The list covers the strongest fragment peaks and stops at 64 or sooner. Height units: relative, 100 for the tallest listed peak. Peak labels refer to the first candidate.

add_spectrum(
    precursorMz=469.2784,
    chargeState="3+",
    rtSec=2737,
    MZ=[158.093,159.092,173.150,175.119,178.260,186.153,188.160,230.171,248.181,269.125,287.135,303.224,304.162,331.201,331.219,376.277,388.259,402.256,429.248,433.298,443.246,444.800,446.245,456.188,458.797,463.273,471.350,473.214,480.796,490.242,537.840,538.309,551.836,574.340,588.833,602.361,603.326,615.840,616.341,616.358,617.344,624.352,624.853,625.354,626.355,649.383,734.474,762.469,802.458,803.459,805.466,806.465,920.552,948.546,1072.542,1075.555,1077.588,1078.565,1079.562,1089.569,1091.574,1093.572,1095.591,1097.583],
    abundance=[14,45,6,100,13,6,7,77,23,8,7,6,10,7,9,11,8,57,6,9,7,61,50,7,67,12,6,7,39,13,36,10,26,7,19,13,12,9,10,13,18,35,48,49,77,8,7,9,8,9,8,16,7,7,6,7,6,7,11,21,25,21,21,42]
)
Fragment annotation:
175.119,y1
230.171,cleaved tag
458.797,b4^2
402.256,b3^2
446.245,b2
159.092,imm W
480.796,y5^2
551.836,b5^2
158.093,y1-17
616.358,b6^2
490.242,y3
603.326,y4
463.273,p-18^3
538.309,y6^2
304.162,y2
331.219,b1
473.214,y3-17
287.135,y2-17
303.224,a1
Proposed peptides:
1. [TMT6plex]-TDK[TMT6plex]LWER	high, 99%
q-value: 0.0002 | Measured neutral mass: 1404.813 Da | Order taken from the database: none

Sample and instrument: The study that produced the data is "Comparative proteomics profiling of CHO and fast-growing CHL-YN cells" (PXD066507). Sample from Cricetulus griseus. Conditions of this sample: tmt channels: CHO-K1-IgG cells, CHL-YN-IgG cells, lung tissue (triplicates); fraction: 12. Proteins were digested with trypsin. Which instrument and fragmentation? Orbitrap Fusion Lumos and HCD.